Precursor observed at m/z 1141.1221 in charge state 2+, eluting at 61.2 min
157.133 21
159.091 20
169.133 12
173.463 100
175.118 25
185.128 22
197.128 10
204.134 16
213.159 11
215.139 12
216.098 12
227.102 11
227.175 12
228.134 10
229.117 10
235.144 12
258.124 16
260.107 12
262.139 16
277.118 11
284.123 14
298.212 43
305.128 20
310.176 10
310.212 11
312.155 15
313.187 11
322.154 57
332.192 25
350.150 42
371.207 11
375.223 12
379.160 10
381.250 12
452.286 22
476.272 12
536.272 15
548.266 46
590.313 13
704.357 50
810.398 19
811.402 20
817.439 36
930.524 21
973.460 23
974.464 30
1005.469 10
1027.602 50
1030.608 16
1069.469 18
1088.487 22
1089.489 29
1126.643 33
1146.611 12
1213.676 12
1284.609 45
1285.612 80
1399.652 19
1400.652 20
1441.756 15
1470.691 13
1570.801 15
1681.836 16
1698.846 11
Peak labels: a2 = 157.13, b2 = 185.13, y2 = 204.13, b3 = 298.21, PVI internal = 310.21, y4 = 332.19, y6 = 548.27, y8 = 704.36, y9 = 817.44, y10 = 930.52, y12 = 1126.64, y13 = 1213.68, y15 = 1441.76, y16 = 1570.80, y17-NH3 = 1681.84
ID: AILLTAQENNSPVILGVSEGAGK (99%)
Modifications: none; Calculated monoisotopic mass: 2280.2325 Da; Precursor mass error: -1.3 ppm; Bond coverage: 12 of 22; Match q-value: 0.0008; Precursor neutral mass: 2280.230 Da; Order taken from the database: A1-I2, L4-Q7, P12-V13, G16-V17, S18-E19, G20-A21, G22-K23

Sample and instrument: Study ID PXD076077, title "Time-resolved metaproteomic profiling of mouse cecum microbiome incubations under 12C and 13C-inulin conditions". The proteins were cleaved with trypsin. Fragmentation: HCD; instrument: Orbitrap Fusion.